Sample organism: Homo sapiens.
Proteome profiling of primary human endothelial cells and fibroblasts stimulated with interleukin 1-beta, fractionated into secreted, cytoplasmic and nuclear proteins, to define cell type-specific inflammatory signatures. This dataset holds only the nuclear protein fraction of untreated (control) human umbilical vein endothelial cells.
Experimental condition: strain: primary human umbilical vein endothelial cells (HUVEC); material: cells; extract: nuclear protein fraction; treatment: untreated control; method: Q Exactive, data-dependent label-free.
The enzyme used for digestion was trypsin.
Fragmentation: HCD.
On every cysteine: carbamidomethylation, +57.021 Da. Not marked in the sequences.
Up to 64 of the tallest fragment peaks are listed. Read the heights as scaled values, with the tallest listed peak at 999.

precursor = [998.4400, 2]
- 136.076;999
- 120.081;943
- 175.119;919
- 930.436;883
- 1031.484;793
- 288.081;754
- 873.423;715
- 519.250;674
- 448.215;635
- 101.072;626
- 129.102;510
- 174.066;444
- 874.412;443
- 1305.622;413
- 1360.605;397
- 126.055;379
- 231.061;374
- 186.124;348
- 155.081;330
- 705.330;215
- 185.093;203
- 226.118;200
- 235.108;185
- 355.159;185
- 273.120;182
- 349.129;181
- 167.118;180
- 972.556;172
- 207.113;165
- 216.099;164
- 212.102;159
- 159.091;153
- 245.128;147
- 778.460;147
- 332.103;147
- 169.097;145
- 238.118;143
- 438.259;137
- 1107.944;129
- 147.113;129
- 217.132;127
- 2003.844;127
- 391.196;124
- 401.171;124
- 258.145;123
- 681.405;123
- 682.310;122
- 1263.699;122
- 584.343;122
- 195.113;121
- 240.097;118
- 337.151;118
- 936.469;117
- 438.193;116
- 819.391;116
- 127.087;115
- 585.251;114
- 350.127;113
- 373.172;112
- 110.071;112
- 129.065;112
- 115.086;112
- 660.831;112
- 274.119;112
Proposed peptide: DDGISFSNQTGPAWAGSER as its M+1 isotope
Certainty: 0.70
Alternatives: DDGISFSN[Deamidated]QTGPAWAGSER - 0.10; DDGISFSNQ[Deamidated]TGPAWAGSER - 0.10
Protein: Eukaryotic translation initiation factor 2 subunit 2 (EIF2S2, P20042)
Protein's organism: Homo sapiens
Neutral mass: 1994.865 Da (M+1 peak)
Peak labels for the leading candidate:
- 136.076;999 <unassigned>
- 120.081;943 <imm(F)>
- 175.119;919 <y1>
- 930.436;883 <y9>
- 1031.484;793 <y10>
- 288.081;754 <b3>
- 873.423;715 <y8>
- 519.250;674 <y5>
- 448.215;635 <y4>
- 101.072;626 <imm(Q)>
- 129.102;510 <unassigned>
- 174.066;444 <unassigned>
- 874.412;443 <y17-NH3(2+)>
- 1305.622;413 <unassigned>
- 1360.605;397 <y13>
- 126.055;379 <unassigned>
- 231.061;374 <b2>
- 186.124;348 <unassigned>
- 155.081;330 <int GP>
- 705.330;215 <y6>
- 185.093;203 <unassigned>
- 226.118;200 <int GPA>
- 235.108;185 <int SF>
- 355.159;185 <unassigned>
- 273.120;182 <unassigned>
- 349.129;181 <unassigned>
- 167.118;180 <unassigned>
- 972.556;172 <unassigned>
- 207.113;165 <int SF-CO>
- 216.099;164 <int AGS>
- 212.102;159 <unassigned>
- 159.091;153 <imm(W)>
- 245.128;147 <unassigned>
- 778.460;147 <unassigned>
- 332.103;147 <unassigned>
- 169.097;145 <int PA>
- 238.118;143 <unassigned>
- 438.259;137 <unassigned>
- 1107.944;129 <unassigned>
- 147.113;129 <unassigned>
- 217.132;127 <unassigned>
- 2003.844;127 <unassigned>
- 391.196;124 <y3>
- 401.171;124 <b4>
- 258.145;123 <int GIS>
- 681.405;123 <unassigned>
- 682.310;122 <unassigned>
- 1263.699;122 <unassigned>
- 584.343;122 <unassigned>
- 195.113;121 <unassigned>
- 240.097;118 <unassigned>
- 337.151;118 <unassigned>
- 936.469;117 <unassigned>
- 438.193;116 <unassigned>
- 819.391;116 <unassigned>
- 127.087;115 <int GP-CO>
- 585.251;114 <unassigned>
- 350.127;113 <unassigned>
- 373.172;112 <a4>
- 110.071;112 <unassigned>
- 129.065;112 <int AG>
- 115.086;112 <unassigned>
- 660.831;112 <unassigned>
- 274.119;112 <unassigned>